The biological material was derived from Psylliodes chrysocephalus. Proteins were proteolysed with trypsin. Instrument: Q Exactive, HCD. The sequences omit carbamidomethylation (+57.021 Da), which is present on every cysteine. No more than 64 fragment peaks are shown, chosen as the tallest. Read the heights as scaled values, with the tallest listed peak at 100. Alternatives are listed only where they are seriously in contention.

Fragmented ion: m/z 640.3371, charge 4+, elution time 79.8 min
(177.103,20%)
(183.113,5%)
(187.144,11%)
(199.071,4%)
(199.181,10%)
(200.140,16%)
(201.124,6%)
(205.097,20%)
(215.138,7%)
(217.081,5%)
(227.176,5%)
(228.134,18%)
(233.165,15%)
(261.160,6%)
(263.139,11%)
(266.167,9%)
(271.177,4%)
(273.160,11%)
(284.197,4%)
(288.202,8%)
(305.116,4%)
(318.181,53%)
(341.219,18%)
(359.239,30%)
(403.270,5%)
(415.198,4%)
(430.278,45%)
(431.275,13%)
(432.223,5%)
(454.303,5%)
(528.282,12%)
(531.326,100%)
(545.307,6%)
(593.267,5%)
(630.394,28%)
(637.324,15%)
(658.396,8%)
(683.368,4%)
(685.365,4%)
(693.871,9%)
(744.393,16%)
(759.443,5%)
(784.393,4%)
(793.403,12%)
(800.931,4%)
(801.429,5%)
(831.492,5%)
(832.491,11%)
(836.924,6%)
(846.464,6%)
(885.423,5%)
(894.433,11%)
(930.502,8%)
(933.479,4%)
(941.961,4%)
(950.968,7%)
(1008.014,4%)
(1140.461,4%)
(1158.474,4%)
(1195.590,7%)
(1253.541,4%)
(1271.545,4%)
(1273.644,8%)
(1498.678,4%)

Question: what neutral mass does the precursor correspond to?
Evaluating 4 × (m/z − 1.00728) gives 2557.319 Da.

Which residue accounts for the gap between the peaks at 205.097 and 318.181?
gap=113.084; residue=leucine or isoleucine (L/I); residue mass=113.084

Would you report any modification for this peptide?
No reportable modification.

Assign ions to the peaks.
288.202 y2 +LR
359.239 y3 +A
430.278 y4 +A
531.326 y5 +T
266.167 y5^2
630.394 y6 +V
759.443 y7 +E
846.464 y8 +S
1195.590 y11 +DFS
793.403 y15^2
836.924 y16^2 +S
894.433 y17^2 +D
950.968 y18^2 +I
205.097 b2 +GF
318.181 b3 +L
545.307 b5 +IN
658.396 b6 +L
271.177 y2-NH3
784.393 y15-H2O^2
885.423 y17-H2O^2
941.961 y18-H2O^2
528.282 b5-NH3
177.103 a2
183.113 int. VT-H2O
199.071 int. SE-H2O
199.181 int. LI-CO
200.140 int. IN-CO
201.124 int. VT
217.081 int. SE
227.176 int. LI
228.134 int. IN
233.165 int. FL-CO
261.160 int. FL
341.219 int. LIN
454.303 int. LINL

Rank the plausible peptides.
GFLINLIDSPGHVDFSSEVTAALR [0.98]